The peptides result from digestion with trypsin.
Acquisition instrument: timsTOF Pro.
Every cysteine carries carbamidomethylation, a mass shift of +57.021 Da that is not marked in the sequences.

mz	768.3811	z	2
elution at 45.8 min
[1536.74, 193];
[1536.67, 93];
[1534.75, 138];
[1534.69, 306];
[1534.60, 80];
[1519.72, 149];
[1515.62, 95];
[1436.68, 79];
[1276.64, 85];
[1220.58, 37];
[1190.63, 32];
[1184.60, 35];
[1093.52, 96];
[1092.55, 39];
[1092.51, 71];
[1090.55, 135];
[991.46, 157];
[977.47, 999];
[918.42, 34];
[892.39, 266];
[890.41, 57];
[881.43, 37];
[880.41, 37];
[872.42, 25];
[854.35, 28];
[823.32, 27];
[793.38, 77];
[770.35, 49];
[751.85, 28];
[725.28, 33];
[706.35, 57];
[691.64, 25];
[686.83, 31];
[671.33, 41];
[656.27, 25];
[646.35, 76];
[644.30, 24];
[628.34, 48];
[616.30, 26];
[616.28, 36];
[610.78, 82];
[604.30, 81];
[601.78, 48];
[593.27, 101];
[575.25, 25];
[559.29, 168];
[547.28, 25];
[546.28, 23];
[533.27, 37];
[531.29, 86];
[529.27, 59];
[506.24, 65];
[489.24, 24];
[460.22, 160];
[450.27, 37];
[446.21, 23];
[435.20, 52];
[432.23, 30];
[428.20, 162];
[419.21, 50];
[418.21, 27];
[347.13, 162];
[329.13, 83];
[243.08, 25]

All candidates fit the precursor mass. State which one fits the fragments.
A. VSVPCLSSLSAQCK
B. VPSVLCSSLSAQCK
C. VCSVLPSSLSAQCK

VCSVLPSSLSAQCK (C).

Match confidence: 0.99
Fragment ions: 977.47 (y9); 559.29 (b5); 347.13 (b3); 428.20 (b4-18); 460.22 (internal-CSVL); 1090.55 (y10); 593.27 (y5); 531.29 (a5); 1276.64 (y12); 329.13 (b3-18); 1436.68 (y13); 793.38 (y7); 506.24 (y4); 706.35 (y6); 435.20 (y3); 880.41 (y8); 418.21 (a4); 489.24 (y9^2); 446.21 (b4)
Probable second peptide in the scan: FGLQTVCQAGTEAR, charge 2, m/z 769.37; its peaks: 533.27 (y5); 547.28 (b5); 604.30 (y6); 892.39 (y8); 991.46 (y9); 1092.51 (y10)